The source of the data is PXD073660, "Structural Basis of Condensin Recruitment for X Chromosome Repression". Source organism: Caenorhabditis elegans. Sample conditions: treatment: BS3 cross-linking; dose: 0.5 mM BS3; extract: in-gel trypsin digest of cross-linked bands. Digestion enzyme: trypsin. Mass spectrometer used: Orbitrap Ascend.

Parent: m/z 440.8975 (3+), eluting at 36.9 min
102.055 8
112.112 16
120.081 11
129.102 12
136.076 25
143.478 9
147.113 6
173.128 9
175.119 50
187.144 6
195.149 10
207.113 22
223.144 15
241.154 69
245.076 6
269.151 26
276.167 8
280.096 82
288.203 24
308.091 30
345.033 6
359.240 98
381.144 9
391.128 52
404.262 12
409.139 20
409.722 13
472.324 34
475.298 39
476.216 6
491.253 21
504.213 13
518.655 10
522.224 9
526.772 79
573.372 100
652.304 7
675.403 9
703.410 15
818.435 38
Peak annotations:
mz,ion
175.12,y1
276.17,y2
404.26,y3
475.30,y4
703.41,y6
818.44,y7
409.72,y7^2+
491.25,y8^2+
526.77,y9^2+
269.15,b2
241.15,a2
102.06,imm. E
136.08,imm. Y
Best match: [Delta:H(2)C(2)]-EIAYDEVAKTR
Reliability: 85%
Intensity explained: 39%; Backbone bonds with an ion: 8 of 10; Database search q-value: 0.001; Source protein: Mitotic chromosome and X-chromosome-associated protein mix-1 (mix-1, Q09591); Neutral mass: 1319.671 Da; Order taken from the database: E1-I2, E6-V7